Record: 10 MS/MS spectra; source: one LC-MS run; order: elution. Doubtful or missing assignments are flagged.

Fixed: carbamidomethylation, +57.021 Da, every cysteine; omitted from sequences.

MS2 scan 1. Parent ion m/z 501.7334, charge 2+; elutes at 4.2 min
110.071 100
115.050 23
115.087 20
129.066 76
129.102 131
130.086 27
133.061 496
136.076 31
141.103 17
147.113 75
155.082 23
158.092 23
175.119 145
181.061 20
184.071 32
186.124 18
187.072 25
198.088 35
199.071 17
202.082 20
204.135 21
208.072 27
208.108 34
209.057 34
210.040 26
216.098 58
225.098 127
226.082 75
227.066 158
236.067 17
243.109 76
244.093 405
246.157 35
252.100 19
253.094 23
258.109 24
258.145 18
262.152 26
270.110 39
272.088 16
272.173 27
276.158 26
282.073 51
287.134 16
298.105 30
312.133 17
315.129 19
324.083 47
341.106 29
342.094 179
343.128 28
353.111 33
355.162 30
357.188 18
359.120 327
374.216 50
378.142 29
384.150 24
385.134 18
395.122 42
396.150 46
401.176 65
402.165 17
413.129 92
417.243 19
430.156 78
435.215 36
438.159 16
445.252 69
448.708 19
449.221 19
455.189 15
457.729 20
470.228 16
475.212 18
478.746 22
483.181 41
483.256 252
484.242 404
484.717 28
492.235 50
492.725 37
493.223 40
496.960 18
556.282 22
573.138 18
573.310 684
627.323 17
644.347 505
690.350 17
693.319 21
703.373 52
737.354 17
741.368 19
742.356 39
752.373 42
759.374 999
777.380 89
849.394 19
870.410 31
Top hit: DQDAAGAQAR [0.99]
Marked peaks:
129.066 int. AG
158.092 y1-NH3+
175.119 y1+
187.072 int. DA
216.098 a2+
226.082 b2-H2O+
227.066 b2-NH3+
244.093 b2+
246.157 y2+
258.109 int. DAA
315.129 int. QDA
341.106 b3-H2O+
342.094 b3-NH3+
357.188 y3-NH3+
359.120 b3+
374.216 y3+
402.165 a4+
413.129 b4-NH3+
430.156 b4+
435.215 y9-H2O++
445.252 y4+
483.181 b5-H2O+
492.725 precursor-H2O++
493.223 precursor-NH3++
556.282 y6-NH3+
573.310 y6+
627.323 y7-NH3+
644.347 y7+
741.368 y8-H2O+
759.374 y8+
870.410 y9-NH3+

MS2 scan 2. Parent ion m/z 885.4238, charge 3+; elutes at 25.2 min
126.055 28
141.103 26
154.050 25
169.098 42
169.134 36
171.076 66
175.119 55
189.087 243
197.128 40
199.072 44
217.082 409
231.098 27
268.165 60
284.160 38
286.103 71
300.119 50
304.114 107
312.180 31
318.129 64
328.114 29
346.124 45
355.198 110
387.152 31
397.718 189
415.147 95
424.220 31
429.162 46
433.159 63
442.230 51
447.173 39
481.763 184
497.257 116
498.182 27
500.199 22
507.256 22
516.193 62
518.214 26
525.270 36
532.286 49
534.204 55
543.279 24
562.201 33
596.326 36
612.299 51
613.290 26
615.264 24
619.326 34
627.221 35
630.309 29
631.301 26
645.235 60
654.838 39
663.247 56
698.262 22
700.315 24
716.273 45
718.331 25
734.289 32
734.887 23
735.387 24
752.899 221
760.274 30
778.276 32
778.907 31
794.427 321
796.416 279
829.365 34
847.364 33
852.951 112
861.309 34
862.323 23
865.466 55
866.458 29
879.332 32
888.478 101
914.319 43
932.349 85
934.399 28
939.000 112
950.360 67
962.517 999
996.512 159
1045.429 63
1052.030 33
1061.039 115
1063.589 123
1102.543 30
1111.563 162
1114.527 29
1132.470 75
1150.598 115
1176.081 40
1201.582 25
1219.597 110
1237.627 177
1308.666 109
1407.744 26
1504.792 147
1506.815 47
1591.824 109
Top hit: SESETEDTAISPVASSTPAPTVGQHR [0.99]
Marked peaks:
141.103 int. PA-CO
169.098 int. PA
169.134 int. PV-CO
175.119 y1+
189.087 a2+
197.128 int. PV
199.072 b2-H2O+
217.082 b2+
231.098 int. ET
268.165 int. PVA
284.160 int. SPV
286.103 b3-H2O+
300.119 int. SET-H2O
304.114 b3+
312.180 y2+
318.129 int. SET
328.114 int. ESE-H2O
346.124 int. ESE
355.198 int. SPVA
397.718 y7++
415.147 b4-H2O+
433.159 b4+
442.230 int. PVASS
447.173 int. ESET
481.763 y9++
497.257 y4+
516.193 b5-H2O+
532.286 y10++
534.204 b5+
543.279 int. PVASST
596.326 y5+
619.326 y12++
645.235 b6-H2O+
654.838 y13++
663.247 b6+
752.899 y15++
778.276 b7+
794.427 y7+
796.416 y16++
852.951 y17++
861.309 b8-H2O+
865.466 y8+
879.332 b8+
888.478 y18++
932.349 b9-H2O+
939.000 y19++
950.360 b9+
962.517 y9+
996.512 y20++
1045.429 b10-H2O+
1052.030 y21-H2O++
1061.039 y21++
1102.543 y22-H2O++
1111.563 y22++
1132.470 b11-H2O+
1150.598 y11+
1176.081 y23++
1219.597 y24++
1237.627 y12+
1308.666 y13+
1407.744 y14+
1504.792 y15+
1591.824 y16+

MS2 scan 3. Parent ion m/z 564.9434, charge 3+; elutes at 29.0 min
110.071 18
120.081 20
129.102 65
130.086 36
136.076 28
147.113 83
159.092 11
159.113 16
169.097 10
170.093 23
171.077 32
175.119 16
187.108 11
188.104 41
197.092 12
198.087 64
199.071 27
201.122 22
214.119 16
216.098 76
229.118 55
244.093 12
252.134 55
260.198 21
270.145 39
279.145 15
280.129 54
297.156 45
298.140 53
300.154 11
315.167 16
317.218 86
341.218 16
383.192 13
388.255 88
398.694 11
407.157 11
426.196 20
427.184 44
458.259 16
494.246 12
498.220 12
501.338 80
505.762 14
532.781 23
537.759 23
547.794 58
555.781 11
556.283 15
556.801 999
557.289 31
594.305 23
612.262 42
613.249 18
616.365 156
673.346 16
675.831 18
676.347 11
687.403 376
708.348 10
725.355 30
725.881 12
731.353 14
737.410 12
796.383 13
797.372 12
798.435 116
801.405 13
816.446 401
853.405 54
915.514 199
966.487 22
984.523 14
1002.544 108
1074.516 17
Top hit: VNEYLSWQHM[Oxidation]TIR [0.90]
Marked peaks:
110.071 immonium H
136.076 immonium Y
159.092 immonium W
175.119 y1+
197.092 b2-NH3+
214.119 b2+
315.167 a3+
494.246 y7++
505.762 y8-CH4SO++
537.759 y8++
594.305 y9++
673.346 y5+
675.831 y10++
731.353 y11-H2O++
737.410 y6-CH4SO+
797.372 y12++
801.405 y6+
1074.516 y8+
Probably co-isolated: QSVEADIAGLK [z=2] - y1+ 147.113, b2+ 216.098, y2+ 260.198, y3+ 317.218, y4+ 388.255, y5+ 501.338, y6+ 616.365, y7+ 687.403, y8+ 816.446, y9+ 915.514, y10+ 1002.544

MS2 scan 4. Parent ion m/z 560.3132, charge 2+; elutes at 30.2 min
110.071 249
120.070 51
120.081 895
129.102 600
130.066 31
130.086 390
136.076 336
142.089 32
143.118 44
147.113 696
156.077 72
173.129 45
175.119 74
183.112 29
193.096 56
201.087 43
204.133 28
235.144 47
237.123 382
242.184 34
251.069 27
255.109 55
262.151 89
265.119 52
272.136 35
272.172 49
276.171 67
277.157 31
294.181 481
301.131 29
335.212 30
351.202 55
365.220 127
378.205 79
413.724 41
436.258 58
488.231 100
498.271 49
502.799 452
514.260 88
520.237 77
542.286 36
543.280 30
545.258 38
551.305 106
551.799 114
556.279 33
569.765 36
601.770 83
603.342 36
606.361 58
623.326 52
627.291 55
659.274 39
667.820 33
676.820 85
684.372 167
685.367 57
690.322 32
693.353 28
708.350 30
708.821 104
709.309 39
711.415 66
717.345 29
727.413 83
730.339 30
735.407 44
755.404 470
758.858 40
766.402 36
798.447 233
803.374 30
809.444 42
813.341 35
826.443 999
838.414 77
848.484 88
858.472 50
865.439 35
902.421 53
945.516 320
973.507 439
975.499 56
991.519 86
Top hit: DRLEGLAAFK [0.99]
Marked peaks:
120.081 immonium F
129.102 y1-H2O+
130.086 y1-NH3+
147.113 y1+
255.109 b2-NH3+
272.136 b2+
276.171 y2-H2O+
277.157 y2-NH3+
294.181 y2+
365.220 y3+
378.205 b7++
413.724 b8++
436.258 y4+
502.799 y9++
514.260 b4+
551.305 precursor-H2O++
551.799 precursor-NH3++
606.361 y6+
684.372 b6+
727.413 a7+
735.407 y7+
755.404 b7+
798.447 a8+
826.443 b8+
848.484 y8+
945.516 a9+
973.507 b9+

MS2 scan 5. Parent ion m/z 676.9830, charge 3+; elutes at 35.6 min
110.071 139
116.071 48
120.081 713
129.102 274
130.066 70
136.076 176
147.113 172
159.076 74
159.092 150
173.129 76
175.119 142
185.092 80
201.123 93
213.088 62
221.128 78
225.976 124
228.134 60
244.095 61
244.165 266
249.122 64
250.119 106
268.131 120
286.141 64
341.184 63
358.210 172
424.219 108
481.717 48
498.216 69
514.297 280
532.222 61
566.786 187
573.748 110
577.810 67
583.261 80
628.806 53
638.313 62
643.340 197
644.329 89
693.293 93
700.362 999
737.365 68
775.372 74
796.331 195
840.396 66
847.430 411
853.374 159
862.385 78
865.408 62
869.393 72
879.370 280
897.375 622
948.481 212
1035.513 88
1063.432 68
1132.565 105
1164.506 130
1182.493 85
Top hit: WEDHDLTPSTFGEGVNPK [0.99]
Marked peaks:
110.071 immonium H
120.081 immonium F
129.102 y1-H2O+
147.113 y1+
159.092 immonium W
185.092 int. PS
221.128 int. TF-CO
244.095 int. GEG
244.165 y2+
249.122 int. TF
268.131 int. TPS-H2O
286.141 int. TPS
341.184 y3-NH3+
358.210 y3+
424.219 y8++
514.297 y5+
532.222 b9-H2O++
566.786 y11++
643.340 y6+
700.362 y7+
796.331 b6+
847.430 y8+
879.370 b7-H2O+
897.375 b7+
948.481 y9+
1035.513 y10+
1132.565 y11+
1164.506 b10-H2O+
1182.493 b10+

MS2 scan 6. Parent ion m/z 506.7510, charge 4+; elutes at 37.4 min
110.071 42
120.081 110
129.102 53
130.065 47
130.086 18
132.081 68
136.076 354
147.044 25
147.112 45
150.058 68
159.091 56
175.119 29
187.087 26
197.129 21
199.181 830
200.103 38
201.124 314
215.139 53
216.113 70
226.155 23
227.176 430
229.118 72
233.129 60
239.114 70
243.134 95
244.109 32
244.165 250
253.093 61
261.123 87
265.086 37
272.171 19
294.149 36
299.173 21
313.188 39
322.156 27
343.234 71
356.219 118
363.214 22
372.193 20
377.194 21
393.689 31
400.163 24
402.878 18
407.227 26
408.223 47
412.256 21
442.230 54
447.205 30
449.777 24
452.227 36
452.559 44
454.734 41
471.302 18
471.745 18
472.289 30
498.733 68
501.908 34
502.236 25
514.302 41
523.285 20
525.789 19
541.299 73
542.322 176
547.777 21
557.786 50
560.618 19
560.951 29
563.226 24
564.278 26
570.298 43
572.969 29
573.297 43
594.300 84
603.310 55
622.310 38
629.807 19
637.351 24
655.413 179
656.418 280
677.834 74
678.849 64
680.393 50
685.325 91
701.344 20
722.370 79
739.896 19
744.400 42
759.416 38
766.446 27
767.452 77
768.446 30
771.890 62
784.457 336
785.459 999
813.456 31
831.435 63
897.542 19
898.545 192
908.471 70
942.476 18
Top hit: GWTHWLEGDKLHLEM[Oxidation]R [0.90]
Marked peaks:
110.071 immonium H
159.091 immonium W
175.119 y1+
216.113 a2+
244.109 b2+
322.156 y2+
372.193 y9+++
525.789 y9-CH4SO++
557.786 y9++
560.618 y13+++
560.951 y13+++ M+1
564.278 y4+
594.300 y14+++
622.310 y10++
678.849 y11++
701.344 y5+
739.896 y12-CH4SO++
771.890 y12++
Probably co-isolated: LLEIAQVPK [z=2] - y1+ 147.112, b2+ 227.176, y2+ 244.165, y3+ 343.234, b3+ 356.219, y6+ 655.413, y7+ 784.457, y8+ 897.542

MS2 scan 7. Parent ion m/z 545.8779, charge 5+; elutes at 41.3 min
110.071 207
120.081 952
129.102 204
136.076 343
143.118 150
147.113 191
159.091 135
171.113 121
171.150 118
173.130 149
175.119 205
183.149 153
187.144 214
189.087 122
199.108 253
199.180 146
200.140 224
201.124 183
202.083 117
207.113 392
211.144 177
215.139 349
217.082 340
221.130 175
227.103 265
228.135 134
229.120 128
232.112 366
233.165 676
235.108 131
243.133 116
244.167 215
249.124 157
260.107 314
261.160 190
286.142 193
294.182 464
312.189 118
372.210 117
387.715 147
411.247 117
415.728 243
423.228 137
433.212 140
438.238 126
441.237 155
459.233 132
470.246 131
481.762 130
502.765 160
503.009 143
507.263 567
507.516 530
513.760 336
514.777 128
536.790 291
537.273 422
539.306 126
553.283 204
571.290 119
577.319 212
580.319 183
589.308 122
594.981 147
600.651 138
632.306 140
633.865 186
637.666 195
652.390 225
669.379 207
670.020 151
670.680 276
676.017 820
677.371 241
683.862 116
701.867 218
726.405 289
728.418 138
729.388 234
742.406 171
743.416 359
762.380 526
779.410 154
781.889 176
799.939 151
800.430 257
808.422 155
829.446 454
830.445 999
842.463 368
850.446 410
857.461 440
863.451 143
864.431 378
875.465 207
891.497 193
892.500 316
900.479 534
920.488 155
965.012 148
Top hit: CVPLTEPESNFNALHNHLLQHVR [0.99]
Marked peaks:
110.071 immonium H
120.081 immonium F
175.119 y1+
232.112 a2+
260.107 b2+
411.247 y3+
441.237 int. PLTE
470.246 b4+
539.306 y4+
553.283 b5-H2O+
571.290 b5+
577.319 y9++
600.651 y15+++
633.865 y10++
652.390 y5+
669.379 y11++
676.017 y17+++
726.405 y12++
799.939 y13++
900.479 y15++
965.012 y16++

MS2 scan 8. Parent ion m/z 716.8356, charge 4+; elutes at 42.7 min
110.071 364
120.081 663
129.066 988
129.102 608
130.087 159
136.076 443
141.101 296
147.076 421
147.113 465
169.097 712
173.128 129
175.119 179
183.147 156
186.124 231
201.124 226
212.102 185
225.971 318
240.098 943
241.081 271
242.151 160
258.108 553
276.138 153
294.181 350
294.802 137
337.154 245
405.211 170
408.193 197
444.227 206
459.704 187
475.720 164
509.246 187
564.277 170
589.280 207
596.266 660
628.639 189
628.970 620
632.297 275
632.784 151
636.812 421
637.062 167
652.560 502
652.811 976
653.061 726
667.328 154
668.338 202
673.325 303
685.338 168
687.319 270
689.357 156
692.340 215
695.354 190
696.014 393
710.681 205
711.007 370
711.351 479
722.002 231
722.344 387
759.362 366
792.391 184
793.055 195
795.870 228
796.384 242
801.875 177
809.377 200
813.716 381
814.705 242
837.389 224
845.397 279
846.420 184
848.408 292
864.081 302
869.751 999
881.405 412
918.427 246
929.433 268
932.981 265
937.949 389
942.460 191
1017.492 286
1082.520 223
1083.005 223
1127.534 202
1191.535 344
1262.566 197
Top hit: EQPAFQYSSHVSLQAPSGHM[Oxidation]WGTFR [0.90]
Marked peaks:
110.071 immonium H
120.081 immonium F
136.076 immonium Y
175.119 y1+
240.098 b2-H2O+
241.081 b2-NH3+
258.108 b2+
337.154 b3-H2O+
408.193 b4-H2O+
475.720 y7++
596.266 y10++
652.560 y23++++
652.811 y23++++ M+1
653.061 y23++++ M+2
687.319 y12-NH3++
722.002 y19+++
795.870 y14++
801.875 b14++
813.716 y21+++
814.705 b22+++
837.389 b15++
845.397 y15++
869.751 y23+++
929.433 b17++
1017.492 b19-H2O++
1082.520 y19++
1127.534 y10-CH4SO+
1191.535 y10+
1262.566 y11+

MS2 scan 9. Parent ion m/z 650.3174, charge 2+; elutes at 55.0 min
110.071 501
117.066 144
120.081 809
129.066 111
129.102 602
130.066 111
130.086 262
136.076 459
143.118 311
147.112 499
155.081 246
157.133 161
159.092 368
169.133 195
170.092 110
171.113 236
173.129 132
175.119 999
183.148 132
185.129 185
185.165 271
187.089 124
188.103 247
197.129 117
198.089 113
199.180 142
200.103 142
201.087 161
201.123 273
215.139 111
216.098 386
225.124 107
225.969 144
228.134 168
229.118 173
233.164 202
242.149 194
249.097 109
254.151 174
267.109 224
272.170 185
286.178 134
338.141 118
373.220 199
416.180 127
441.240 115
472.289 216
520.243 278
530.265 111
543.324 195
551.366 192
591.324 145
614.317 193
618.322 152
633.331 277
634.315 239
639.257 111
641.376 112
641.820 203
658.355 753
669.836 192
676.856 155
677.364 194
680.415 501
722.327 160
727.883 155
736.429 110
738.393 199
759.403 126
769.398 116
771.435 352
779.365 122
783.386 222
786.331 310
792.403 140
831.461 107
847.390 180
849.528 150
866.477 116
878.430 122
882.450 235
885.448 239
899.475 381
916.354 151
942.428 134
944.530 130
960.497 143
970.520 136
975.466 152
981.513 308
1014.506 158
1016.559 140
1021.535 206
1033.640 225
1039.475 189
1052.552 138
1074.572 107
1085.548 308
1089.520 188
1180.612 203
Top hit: FLPGVFM[Oxidation]DAMR [0.60]; or FLPGVFMDAM[Oxidation]R [0.30]
Same sequence; the site is what is uncertain.
Marked peaks for the first candidate:
120.081 immonium F
175.119 y1+
233.164 a2+
520.243 y9++
618.322 precursor-CH4SO++
639.257 y5+
786.331 y6+
942.428 y8+
1039.475 y9+
Probably co-isolated: RIPLAEWDAQIDAVTPR [z=3] - y3+ 373.220, y4+ 472.289, y5+ 543.324, b5+ 551.366, y6+ 658.355, b6+ 680.415, y7+ 771.435, b9+ 1052.552, b10+ 1180.612

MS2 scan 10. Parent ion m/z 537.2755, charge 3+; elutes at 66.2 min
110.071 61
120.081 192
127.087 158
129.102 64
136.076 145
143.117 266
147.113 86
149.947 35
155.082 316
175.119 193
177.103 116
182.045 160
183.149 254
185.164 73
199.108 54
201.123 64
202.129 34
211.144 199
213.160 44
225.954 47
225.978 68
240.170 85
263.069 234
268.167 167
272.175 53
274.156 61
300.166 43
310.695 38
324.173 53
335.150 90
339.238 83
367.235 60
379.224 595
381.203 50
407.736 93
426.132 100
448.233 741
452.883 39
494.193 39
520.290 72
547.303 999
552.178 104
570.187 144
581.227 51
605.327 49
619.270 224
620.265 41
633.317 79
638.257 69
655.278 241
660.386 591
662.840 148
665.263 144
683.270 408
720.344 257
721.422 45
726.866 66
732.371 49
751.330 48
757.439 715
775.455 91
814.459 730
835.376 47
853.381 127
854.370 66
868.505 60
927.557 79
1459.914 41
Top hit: DM[Oxidation]YSGLIGPLVICR [0.99]
Marked peaks:
127.087 int. GP-CO
136.076 immonium Y
155.082 int. GP
175.119 y1+
183.149 int. PL-CO
185.164 int. LV-CO
211.144 int. PL
213.160 int. LV
263.069 b2+
268.167 int. IGP
274.156 y4++
335.150 y2+
367.235 int. GPLV
379.224 y6++
407.736 y7++
426.132 b3+
448.233 y3+
547.303 y4+
552.178 b5-H2O+
570.187 b5+
619.270 b6-CH4SO+
655.278 a6+
660.386 y5+
665.263 b6-H2O+
683.270 b6+
757.439 y6+
814.459 y7+
835.376 b8-H2O+
853.381 b8+
927.557 y8+

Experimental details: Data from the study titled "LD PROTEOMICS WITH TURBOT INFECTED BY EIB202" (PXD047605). Species of origin: Scophthalmus maximus. Experimental condition: material: liver lipid droplets; time: 48 hours post-injection; treatment: PBS injection (control). Digestion enzyme: trypsin. Recorded with HCD fragmentation (instrument: Q Exactive HF).